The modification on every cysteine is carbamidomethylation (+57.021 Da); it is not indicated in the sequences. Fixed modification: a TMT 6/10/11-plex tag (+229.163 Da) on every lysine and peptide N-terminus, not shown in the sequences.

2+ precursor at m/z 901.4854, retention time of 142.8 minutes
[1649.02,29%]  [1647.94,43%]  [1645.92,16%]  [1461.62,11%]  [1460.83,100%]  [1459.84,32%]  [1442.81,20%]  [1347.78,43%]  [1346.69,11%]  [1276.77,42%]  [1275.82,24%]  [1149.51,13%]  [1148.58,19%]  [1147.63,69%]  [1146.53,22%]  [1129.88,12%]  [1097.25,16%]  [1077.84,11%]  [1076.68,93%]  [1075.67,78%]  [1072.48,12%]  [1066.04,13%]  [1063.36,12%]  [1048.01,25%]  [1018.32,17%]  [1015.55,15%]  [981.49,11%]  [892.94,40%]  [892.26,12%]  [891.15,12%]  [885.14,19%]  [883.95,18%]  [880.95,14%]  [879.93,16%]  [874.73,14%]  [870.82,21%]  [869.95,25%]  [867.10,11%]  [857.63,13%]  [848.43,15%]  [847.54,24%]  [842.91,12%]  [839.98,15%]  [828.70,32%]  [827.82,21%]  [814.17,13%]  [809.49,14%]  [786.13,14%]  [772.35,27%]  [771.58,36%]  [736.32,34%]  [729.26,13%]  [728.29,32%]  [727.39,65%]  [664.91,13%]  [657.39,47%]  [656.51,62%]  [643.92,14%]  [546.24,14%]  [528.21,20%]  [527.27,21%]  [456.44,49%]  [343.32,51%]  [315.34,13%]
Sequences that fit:
- ILAEAPSCWALWR [0.99]
Mods: only the fixed ones
Elemental formula: C81[13C]4H129N20[15N]O20S
Theoretical neutral mass: 1800.9548 Da
Error: +0.8 ppm
Backbone bonds with an ion: 5 of 12
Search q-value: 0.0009
Protein: U3 small nucleolar RNA-associated protein 6 (PAPYR_1408, A0ABQ8USW3)
Organism: Paratrimastix pyriformis
Fragment assignments: 315.34 = a1; 343.32 = b1; 456.44 = b2; 527.27 = b3 or y4-H2O; 656.51 = b4; 727.39 = b5; 728.29 = b5 M+1; 892.94 = prec-H2O++; 1075.67 = y8; 1146.53 = y9; 1275.82 = y10; 1346.69 = y11; 1442.81 = y12-NH3; 1459.84 = y12

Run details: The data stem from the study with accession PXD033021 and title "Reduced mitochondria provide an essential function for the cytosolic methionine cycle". The sample was sourced from Paratrimastix pyriformis. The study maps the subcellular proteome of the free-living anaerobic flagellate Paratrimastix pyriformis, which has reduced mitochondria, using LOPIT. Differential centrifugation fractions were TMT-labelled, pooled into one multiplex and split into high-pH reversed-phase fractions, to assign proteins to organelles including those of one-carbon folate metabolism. Conditions of this sample: material: cells; tmt channels: differential centrifugation subcellular fractions (LOPIT). Proteolytic enzyme: trypsin. Mass spectrometer: Orbitrap Fusion. Fragmentation method: CID. Fragment tolerance: 0.5 m/z.